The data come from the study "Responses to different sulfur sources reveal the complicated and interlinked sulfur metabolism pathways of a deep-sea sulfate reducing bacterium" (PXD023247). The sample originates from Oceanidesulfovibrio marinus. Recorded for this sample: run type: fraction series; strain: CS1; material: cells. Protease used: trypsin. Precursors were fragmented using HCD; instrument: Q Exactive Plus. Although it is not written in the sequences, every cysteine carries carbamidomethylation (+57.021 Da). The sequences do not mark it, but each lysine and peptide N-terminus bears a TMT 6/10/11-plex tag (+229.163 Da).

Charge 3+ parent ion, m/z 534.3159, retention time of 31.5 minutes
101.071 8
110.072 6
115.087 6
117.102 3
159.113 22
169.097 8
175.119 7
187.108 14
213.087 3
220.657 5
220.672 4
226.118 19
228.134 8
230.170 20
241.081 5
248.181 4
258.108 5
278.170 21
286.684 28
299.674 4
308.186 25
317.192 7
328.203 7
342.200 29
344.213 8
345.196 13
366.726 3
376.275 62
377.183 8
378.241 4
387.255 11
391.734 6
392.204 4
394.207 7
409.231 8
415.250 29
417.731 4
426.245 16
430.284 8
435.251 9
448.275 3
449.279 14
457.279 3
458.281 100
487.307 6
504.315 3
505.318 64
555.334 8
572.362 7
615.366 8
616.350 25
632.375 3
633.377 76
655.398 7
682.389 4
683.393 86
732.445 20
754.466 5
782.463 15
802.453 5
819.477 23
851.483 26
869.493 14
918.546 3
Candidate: DIPQVSVQEK (very high)
Molecular formula: C65[13C]8H123N15[15N]2O22
Calculated monoisotopic mass: 1599.9238 Da
Explained intensity: 71%
Bonds covered: 9 of 9
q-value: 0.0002
Residues the ladder does not order: none
Assigned peaks:
ion	m/z
b2	458.281
b4	683.393
y3	633.377
y2	505.318
y1	376.275
b6-H2O	851.483
y3-H2O²⁺	308.186
y3-NH3	616.350
y5	819.477
VS-CO internal	159.113
whole tag	230.170
y4	732.445
PQ internal	226.118
b5	782.463
b6	869.493
VS internal	187.108
b1	345.196
y3-H2O	615.366
a2	430.284
VS-H2O internal	169.097
QV internal	228.134
immonium Q	101.071
b3	555.334
a4	655.398
y3²⁺	317.192
y2-H2O	487.307
y5-NH3	802.453
QE internal	258.108
a5	754.466
y6	918.546
y4²⁺	366.726